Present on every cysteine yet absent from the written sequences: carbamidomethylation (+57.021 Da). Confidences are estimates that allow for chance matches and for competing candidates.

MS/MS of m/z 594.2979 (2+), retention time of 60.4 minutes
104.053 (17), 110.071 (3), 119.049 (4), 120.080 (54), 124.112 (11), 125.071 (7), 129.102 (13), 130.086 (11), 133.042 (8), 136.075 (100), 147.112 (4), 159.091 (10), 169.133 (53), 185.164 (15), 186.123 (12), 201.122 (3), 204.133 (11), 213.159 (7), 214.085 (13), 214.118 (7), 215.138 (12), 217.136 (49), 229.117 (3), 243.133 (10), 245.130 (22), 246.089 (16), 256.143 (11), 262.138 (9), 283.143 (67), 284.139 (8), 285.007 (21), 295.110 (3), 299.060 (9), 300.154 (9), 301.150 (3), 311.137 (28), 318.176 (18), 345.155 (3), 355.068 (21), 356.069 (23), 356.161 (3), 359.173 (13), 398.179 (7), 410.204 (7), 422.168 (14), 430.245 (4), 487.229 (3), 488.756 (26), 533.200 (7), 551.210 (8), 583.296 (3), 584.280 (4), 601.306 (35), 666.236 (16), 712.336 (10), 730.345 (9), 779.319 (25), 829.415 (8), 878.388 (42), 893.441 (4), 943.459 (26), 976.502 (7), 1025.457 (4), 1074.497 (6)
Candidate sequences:
1. IMNVEPWNGK (99%)
Monoisotopic mass: 1186.5805 Da
Mass error: +0.6 ppm
Bond coverage: 8 of 9
Source protein: Protein disulfide-isomerase A6 homolog (bma-pdi-6, A0A0H5S7C9)
Location: 399-408
Stretches of unproven order: P6-W7
Identified fragments: 147.112 is y1 | 204.133 is y2 | 318.176 is y3 | 601.306 is y5 | 730.345 is y6 | 829.415 is y7 | 943.459 is y8 | 1074.497 is y9 | 245.130 is b2 | 359.173 is b3 | 129.102 is y1-H2O | 130.086 is y1-NH3 | 186.123 is y2-H2O | 301.150 is y3-NH3 | 487.229 is y4-NH3 | 584.280 is y5-NH3 | 712.336 is y6-H2O | 217.136 is a2 | 345.155 is int(MNV) | 398.179 is int(PWN) | 104.053 is M immonium | 159.091 is W immonium
Probable co-eluting peptide: YFVLDECDK/2 at m/z 594.76, with 262.138 is y2 | 311.137 is b2 | 410.204 is b3 | 422.168 is y3 | 551.210 is y4 | 666.236 is y5 | 779.319 is y6 | 878.388 is y7 | 1025.457 is y8

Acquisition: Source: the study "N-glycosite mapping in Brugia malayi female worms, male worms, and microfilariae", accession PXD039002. Species: Brugia malayi. Conditions of this sample: material: whole worms; time: adult female; treatment: PNGase F deglycosylation in 18O water; extract: total tryptic peptides (no enrichment). enzyme=trypsin. The fragmentation method was HCD, and the measurements were made on Q Exactive.